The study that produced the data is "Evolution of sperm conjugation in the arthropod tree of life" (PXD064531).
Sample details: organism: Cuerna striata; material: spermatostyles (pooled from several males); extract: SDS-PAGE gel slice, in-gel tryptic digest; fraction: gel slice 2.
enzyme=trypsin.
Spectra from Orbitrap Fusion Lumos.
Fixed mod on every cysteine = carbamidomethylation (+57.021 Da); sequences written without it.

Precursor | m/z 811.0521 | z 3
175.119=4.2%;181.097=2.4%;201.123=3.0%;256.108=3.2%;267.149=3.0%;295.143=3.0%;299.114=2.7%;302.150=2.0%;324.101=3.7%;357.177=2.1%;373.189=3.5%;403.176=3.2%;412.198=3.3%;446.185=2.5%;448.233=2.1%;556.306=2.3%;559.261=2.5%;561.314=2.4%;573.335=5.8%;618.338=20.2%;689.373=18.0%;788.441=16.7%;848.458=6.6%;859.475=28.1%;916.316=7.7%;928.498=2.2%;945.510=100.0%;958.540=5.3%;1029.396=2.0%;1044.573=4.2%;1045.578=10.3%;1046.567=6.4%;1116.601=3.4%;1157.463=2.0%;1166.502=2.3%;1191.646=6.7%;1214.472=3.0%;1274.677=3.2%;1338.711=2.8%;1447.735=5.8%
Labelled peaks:
175.12	y1 +R
448.23	y4 +MAA
561.31	y5 +L
618.34	y6 +G
689.37	y7 +A
788.44	y8 +V
859.48	y9 +A
958.54	y10 +V
1045.58	y11 +S
1116.60	y12 +A
1274.68	y14 +GT
324.10	b2 +YC
916.32	b7
1029.40	b8 +I
1157.46	b9 +Q
1214.47	b10 +G
302.15	int GLM
357.18	int DIQ
373.19	int AGLM
Peptide matches:
  YCTFNDDIQGTASVAVAGLMAAR [very high]
Modified residues: only the fixed ones
Error: +1.5 ppm
Matched intensity: 45%
Cleavages seen: 15 of 22
From protein: Malic enzyme (g.35329, A0A1B6FNU9)
Residues: 89-111
Observed mass: 2430.134 Da
Stretches of unproven order: Y1-C2, T3-D7, M20-A22